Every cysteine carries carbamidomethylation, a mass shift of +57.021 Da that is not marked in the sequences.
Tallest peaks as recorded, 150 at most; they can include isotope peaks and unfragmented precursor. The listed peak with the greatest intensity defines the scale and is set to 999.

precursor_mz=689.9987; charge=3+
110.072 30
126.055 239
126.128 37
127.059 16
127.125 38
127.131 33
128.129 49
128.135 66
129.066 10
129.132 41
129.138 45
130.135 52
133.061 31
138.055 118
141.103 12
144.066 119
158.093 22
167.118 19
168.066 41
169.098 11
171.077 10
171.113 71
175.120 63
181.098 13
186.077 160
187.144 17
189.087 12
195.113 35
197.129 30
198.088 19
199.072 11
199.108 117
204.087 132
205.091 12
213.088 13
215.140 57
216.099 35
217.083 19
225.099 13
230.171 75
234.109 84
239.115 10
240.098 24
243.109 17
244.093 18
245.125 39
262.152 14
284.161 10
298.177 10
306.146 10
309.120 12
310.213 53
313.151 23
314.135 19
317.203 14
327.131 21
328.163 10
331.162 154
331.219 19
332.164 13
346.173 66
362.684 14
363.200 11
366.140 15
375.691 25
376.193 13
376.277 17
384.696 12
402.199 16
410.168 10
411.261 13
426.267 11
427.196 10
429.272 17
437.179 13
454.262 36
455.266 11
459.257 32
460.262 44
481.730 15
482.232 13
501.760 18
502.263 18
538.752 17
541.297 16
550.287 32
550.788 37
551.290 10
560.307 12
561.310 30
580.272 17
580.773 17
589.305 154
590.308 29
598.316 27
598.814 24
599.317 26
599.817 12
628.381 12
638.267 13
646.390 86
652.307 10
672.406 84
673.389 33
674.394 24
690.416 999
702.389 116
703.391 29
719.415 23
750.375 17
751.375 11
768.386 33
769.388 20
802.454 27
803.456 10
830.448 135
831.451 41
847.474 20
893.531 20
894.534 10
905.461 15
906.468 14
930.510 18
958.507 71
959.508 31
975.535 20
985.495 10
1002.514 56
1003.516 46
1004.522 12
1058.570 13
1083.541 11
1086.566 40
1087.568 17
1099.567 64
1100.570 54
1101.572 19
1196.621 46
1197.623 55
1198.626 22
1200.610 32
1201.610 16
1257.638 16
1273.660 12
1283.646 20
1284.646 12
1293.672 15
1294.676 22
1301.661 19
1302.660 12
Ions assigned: no ion series assigned
Proposed sequence: unassigned
Measured neutral mass: 2066.974 Da

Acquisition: Source organism: Mus musculus. The study examines signaling changes underlying beta-cell dysfunction in obese diabetic db/db mice and their recovery toward a normal phenotype when moved from a hyperglycemic to a euglycemic environment. Pancreatic islets from db/db and wild-type mice were profiled by TMT-based quantitative phosphoproteomics and sialylated N-glycopeptide proteomics.